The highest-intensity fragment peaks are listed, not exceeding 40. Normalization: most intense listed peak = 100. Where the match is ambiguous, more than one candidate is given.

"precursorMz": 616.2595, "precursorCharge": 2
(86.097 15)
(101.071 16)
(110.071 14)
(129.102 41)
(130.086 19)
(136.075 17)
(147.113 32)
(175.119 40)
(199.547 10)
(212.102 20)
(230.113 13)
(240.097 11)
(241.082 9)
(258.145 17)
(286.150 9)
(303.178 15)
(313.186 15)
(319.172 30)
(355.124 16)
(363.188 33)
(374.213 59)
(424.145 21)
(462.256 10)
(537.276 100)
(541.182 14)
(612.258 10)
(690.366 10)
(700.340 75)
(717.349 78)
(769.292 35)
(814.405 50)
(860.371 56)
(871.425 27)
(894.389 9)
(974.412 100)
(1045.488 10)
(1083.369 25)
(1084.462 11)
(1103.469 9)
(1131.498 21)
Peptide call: QENC(cam)YYAQR
Confidence: very high
Matched intensity: 48%; Backbone bonds with an ion: 7 of 8; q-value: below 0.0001; Observed mass: 1230.504 Da
Fragment matches:
101.071 → a1+
136.075 → imm. Y
175.119 → y1+
230.113 → a2+
240.097 → b2-H2O+
241.082 → b2-NH3+
286.150 → y2-NH3+
303.178 → y2+
355.124 → b3-NH3+
374.213 → y3+
537.276 → y4+
700.340 → y5+
860.371 → y6+
974.412 → y7+

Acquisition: The sample was prepared from Schistosoma mansoni. Recorded for this sample: material: esophageal fragment of adult worm; time: adult, 45 days after mouse infection. Cleaved with trypsin. These spectra were measured on Q Exactive HF.